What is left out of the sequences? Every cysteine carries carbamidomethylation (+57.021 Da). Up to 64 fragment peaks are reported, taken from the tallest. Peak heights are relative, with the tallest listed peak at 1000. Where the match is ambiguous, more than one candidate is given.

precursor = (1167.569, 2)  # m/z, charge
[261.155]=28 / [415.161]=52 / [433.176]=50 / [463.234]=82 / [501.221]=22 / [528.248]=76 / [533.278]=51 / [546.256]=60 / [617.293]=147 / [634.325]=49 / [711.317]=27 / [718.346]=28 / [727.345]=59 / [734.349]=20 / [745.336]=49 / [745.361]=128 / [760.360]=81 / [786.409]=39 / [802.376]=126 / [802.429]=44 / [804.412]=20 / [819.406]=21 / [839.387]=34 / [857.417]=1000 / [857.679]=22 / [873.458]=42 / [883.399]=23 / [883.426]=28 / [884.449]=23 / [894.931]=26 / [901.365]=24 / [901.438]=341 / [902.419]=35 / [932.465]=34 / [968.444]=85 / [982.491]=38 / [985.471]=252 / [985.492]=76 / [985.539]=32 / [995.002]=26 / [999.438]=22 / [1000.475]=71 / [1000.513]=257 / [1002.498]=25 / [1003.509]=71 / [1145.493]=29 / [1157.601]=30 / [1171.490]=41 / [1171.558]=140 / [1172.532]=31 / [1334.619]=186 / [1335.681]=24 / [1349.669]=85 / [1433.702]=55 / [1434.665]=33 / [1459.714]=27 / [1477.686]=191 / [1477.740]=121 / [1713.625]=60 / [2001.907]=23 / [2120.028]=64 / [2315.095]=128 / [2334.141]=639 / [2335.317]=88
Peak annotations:
y8	857.417
b9	901.438
b10	1000.513
y9	985.471
y11	1334.619
b6	617.293
y10	1171.558
b7	745.361
b8	802.376
b13	1477.740
y9-NH3	968.444
b12	1349.669
y4	463.234
y7	760.360
b5-H2O	528.248
y19	2120.028
b5	546.256
b7-H2O	727.345
y12	1433.702
b4-H2O	415.161
b4	433.176
b10-H2O	982.491
b9-H2O	883.426
y2	261.155
b13-H2O	1459.714
y16^2+	894.931
y18^2+	995.002
Top hit: DVMSLAQGVVYWQPPEAAMNK 0.99
Mods: none
Matched intensity: 62%
Bond coverage: 15 of 20
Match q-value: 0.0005
Order taken from the database: D1-V2, P15-A17, A18-M19, N20-K21

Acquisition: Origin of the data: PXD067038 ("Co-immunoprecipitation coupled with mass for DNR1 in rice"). The sample analysed here came from Oryza sativa. The study seeks protein interactors of DNR1, a rice factor regulating nitrogen use efficiency. DNR1-Flag was immunoprecipitated from transgenic rice lines and co-purified proteins were identified by mass spectrometry. Sample details: strain: Zhonghua 11; genotype: pAct::DNR1-Flag transgenic; treatment: anti-Flag co-immunoprecipitation of DNR1-Flag; extract: anti-Flag immunoprecipitate, gel band. Proteins were subjected to digestion with trypsin. Fragmentation: CID; instrument: autoflex.